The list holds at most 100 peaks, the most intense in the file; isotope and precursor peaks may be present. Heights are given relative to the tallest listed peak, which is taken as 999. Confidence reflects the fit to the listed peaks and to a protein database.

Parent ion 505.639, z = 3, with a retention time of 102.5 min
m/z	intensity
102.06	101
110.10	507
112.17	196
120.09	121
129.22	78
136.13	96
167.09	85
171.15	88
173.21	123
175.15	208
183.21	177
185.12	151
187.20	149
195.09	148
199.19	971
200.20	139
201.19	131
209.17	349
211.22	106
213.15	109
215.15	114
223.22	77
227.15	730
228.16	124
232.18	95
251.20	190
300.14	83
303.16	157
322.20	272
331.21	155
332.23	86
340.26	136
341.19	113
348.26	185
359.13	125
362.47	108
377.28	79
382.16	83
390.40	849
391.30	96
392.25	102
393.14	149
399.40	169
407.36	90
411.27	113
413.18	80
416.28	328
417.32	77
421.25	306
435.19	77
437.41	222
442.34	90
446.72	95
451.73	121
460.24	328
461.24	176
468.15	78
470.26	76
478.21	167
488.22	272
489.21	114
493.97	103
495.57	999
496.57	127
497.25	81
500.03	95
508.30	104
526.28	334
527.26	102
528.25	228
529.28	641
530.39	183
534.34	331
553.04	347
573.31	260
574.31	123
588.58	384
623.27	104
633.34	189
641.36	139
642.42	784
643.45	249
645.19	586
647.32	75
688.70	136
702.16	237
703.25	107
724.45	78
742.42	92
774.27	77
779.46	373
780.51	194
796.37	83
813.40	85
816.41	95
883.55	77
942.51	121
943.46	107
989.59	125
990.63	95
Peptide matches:
1) (+26)-ISLADPLHLILGAR [leaning]
2) (+26)-ISLADPLHLIIGAR [doubtful]
The sequence fits with Ile and with Leu.
Fragment ions for the first candidate: 110.10 is Imm-H, 175.15 is y1, 199.19 is a2, 227.15 is b2, 303.16 is y3, 340.26 is b3, 390.40 is y7^2, 411.27 is b4, 416.28 is y4, 417.32 is y4+i, 437.41 is b8^2, 446.72 is y8^2, 493.97 is b9^2, 495.57 is y9^2, 508.30 is b5-H2O, 526.28 is b5, 527.26 is b5+i, 529.28 is y5, 530.39 is y5+i, 553.04 is y10^2, 588.58 is y11^2, 623.27 is b6, 642.42 is y6, 643.45 is y6+i, 645.19 is y12^2, 779.46 is y7, 780.51 is y7+i, 989.59 is y9, 990.63 is y9+i

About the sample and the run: Proteins were proteolysed with trypsin. Source instrument: Orbitrap Fusion Lumos. Fragment masses are of low resolution, good to about 0.5 m/z.